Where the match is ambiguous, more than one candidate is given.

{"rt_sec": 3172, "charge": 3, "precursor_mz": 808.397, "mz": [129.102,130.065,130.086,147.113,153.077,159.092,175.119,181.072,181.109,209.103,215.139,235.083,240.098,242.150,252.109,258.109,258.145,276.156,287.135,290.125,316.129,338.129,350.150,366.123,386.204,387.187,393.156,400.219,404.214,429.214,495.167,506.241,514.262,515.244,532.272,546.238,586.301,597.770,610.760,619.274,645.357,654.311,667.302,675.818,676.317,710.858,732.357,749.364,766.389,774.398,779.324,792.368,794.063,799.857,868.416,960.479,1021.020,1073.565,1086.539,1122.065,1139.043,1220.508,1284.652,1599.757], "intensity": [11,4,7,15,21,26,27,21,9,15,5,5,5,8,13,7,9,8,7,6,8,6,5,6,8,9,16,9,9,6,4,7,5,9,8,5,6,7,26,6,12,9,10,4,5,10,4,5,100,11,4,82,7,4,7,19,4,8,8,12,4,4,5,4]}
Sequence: [Carbamyl]-HAMEQRPSQELLWELQQEK (high)
Modified residues: carbamylation on the N-terminus | Theoretical neutral mass: 2422.1699 Da | Intensity explained: 49% | Species: Homo sapiens | Order not shown by the fragments: E4-E10
Annotation: 159.092 (immonium W); 610.760 (b10-NH3²⁺); 153.077 (a1); 181.072 (b1); 960.479 (y7); 147.113 (y1); 252.109 (b2); 645.357 (y5); 1122.065 (y18²⁺); 129.102 (y1-H2O); 774.398 (y6); 667.302 (b11-NH3²⁺); 404.214 (y3); 387.187 (y3-NH3); 515.244 (y4-NH3); 258.145 (y2-H2O); 386.204 (y3-H2O); 1086.539 (y17²⁺); 276.156 (y2); 316.129 (int. WE); 532.272 (y4); 1073.565 (y8); 242.150 (int. LQ); 130.086 (y1-NH3); 258.109 (int. EQ); 619.274 (b10²⁺); 429.214 (int. LWE); 240.098 (int. EQ-H2O); 514.262 (y4-H2O); 676.317 (b11²⁺+i); 546.238 (b9-NH3²⁺); 1220.508 (b10-NH3); 1139.043 (b18²⁺); 779.324 (b6-NH3); 675.818 (b11²⁺); 1021.020 (y16²⁺); 732.357 (b12²⁺)

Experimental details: The sample comes from Homo sapiens. Recorded for this sample: clinical group: histologically normal; time: adult; material: monocytes; extract: basic reversed-phase peptide fractionation; method: basic reversed-phase fractionation, LTQ Orbitrap Elite; fraction: 07. Proteins were digested with trypsin. Ions fragmented via HCD.